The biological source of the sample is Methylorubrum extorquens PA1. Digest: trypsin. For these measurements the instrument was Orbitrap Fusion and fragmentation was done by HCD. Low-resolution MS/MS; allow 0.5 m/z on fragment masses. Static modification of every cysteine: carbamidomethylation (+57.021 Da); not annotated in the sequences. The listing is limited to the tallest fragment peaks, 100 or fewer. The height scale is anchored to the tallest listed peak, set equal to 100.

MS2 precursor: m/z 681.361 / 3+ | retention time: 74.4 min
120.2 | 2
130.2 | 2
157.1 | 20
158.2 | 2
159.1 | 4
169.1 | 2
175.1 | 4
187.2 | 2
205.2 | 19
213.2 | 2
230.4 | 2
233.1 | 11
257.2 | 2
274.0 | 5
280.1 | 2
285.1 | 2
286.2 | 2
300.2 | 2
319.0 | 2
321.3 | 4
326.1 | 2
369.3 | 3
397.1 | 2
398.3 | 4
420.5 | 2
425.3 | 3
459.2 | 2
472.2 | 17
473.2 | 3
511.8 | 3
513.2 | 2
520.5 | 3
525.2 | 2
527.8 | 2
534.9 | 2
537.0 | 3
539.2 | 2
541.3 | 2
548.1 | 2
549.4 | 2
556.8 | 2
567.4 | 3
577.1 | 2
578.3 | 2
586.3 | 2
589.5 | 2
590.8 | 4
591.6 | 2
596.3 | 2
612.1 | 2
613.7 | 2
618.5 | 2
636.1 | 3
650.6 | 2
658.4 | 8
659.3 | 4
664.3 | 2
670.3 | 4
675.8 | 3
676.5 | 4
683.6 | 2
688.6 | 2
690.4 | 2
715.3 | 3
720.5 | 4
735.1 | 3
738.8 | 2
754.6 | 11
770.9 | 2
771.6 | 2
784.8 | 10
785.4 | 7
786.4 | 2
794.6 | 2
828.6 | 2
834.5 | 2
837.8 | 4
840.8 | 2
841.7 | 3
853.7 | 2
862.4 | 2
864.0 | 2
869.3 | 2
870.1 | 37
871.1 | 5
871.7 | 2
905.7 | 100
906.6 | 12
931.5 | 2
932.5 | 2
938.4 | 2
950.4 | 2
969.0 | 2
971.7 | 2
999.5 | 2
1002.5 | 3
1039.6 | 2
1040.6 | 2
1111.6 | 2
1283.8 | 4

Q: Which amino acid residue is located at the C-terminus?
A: Arginine (R).

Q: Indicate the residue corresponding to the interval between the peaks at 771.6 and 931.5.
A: The separation is 159.9, consistent with cysteine (C) with carbamidomethylation at residue mass 160.0.

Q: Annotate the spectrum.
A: y1+ +R at 175.1, y4+ +PTV at 472.2, y5+ +W at 658.4, y6+ +L at 771.6, y7+ +C at 931.5, y8+ +A at 1002.5, y11+ +PAI at 1283.8, y12++ +R at 720.5, y13++ +E at 784.8, y14++ +I at 841.7, y15++ +G at 870.1, y16++ +A at 905.7, b2+ +TM at 233.1, b10+ at 1040.6, b11+ +A at 1111.6, y1-H2O+ at 157.1, y2-NH3+ at 257.2, y6-NH3+ at 754.6, a2+ at 205.2, imm W at 159.1, y4+ isotope at 473.2, y5+ isotope at 659.3, y7+ isotope at 932.5

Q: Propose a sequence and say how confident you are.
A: TMAGIERPAIACLWPTVR (99%)

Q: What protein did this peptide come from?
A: Phosphate acyltransferase (plsX, A0AAX3WL12), residues 122 to 139.

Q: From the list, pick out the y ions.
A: y1, y4, y5, y6, y7, y8, y11, y12, y13, y14, y15 and y16.

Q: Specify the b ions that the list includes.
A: b2, b10 and b11.